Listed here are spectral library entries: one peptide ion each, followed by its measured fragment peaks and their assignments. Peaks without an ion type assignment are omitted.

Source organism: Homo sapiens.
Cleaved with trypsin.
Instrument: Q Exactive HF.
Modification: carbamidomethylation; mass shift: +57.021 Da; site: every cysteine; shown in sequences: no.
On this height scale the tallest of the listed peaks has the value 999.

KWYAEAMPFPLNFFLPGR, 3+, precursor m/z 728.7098
104.0530	200	imm. M
120.0811	437	imm. F
175.1190	119	y1
183.1493	646	internal PL-CO
211.1449	165	internal PL
217.1328	399	internal PF-CO
245.1273	105	internal PF
312.1668	429	y3-NH3
325.1859	386	internal PLN
329.1915	904	y3
442.2779	485	y4
472.2554	110	internal FPLN
530.8016	132	y9^2
589.3510	843	y5
736.4108	579	y6
749.3580	558	b6
850.4554	999	y7
880.4053	845	b7
963.5350	174	y8
1060.5898	847	y9
1124.5300	330	b9
Match confidence: almost certain, 99%

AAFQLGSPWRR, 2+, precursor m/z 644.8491
101.0714	164	imm. Q
112.0871	148	imm. R-NH3
115.0863	71	a2
120.0810	999	imm. F
143.0815	86	b2
175.1191	693	y1
276.1338	431	internal FQ
290.1495	157	b3
347.1742	60	internal AFQ
418.2096	72	b4
436.2495	92	y7^2
491.7598	73	y8-NH3^2
573.8119	239	y9^2
588.3127	45	b6
597.3267	97	y4-NH3
635.8423	252	prec-H2O^2
684.3585	93	y5-NH3
741.3763	556	y6-NH3
758.4058	94	y6
854.4680	387	y7-NH3
871.4922	73	y7
982.5124	74	y8-NH3
1114.5736	84	b10
Match confidence: almost certain, 99%

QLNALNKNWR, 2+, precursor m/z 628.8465
101.0713	64	a1
158.0926	82	y1-NH3
175.1186	168	y1
185.1279	38	internal AL
186.0885	48	internal NA
214.1548	441	a2
224.1389	192	b2-H2O
225.1251	155	b2-NH3
242.1499	89	b2
243.1446	37	internal NK
299.1715	41	internal LNA
338.1830	50	b3-H2O
339.1654	529	b3-NH3
356.1889	45	b3
359.1899	49	y5^2
361.1988	86	y2
409.2198	96	b4-H2O
410.2032	263	b4-NH3
451.2531	70	y7^2
475.2411	261	y3
508.2735	165	y8^2
603.3328	257	y4
619.8413	589	prec-H2O^2
700.3469	72	y5-NH3
717.3821	608	y5
813.4326	59	y6-NH3
830.4667	493	y6
901.5062	283	y7
998.5101	205	y8-NH3
1015.5415	999	y8
Match confidence: almost certain, 99%